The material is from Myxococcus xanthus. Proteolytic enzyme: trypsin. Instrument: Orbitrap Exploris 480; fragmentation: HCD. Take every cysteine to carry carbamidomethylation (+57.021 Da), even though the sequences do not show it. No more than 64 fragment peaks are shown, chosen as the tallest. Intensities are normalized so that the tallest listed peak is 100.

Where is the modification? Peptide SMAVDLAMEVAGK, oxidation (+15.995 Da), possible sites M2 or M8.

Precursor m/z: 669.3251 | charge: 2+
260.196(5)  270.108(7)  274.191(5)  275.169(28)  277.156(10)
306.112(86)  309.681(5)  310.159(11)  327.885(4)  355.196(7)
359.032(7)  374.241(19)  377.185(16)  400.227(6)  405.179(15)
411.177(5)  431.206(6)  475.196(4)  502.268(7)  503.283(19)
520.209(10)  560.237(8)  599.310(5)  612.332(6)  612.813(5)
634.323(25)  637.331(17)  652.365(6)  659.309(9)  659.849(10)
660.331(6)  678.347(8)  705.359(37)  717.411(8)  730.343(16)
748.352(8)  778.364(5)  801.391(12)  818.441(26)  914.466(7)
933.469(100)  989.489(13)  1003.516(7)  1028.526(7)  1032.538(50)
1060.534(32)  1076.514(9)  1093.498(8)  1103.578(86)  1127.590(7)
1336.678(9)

Localized to M2: SM[Oxidation]AVDLAMEVAGK. Evidence: b3 at 306.112, y9 at 933.469 and y11 at 1103.578. Fits M2. Does not fit M8.

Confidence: 0.99
Fragment matches:
275.169  y3
306.112  b3
374.241  y4
377.185  a4
405.179  b4
503.283  y5
520.209  b5
634.323  y6
705.359  y7
818.441  y8
933.469  y9
1032.538  y10
1103.578  y11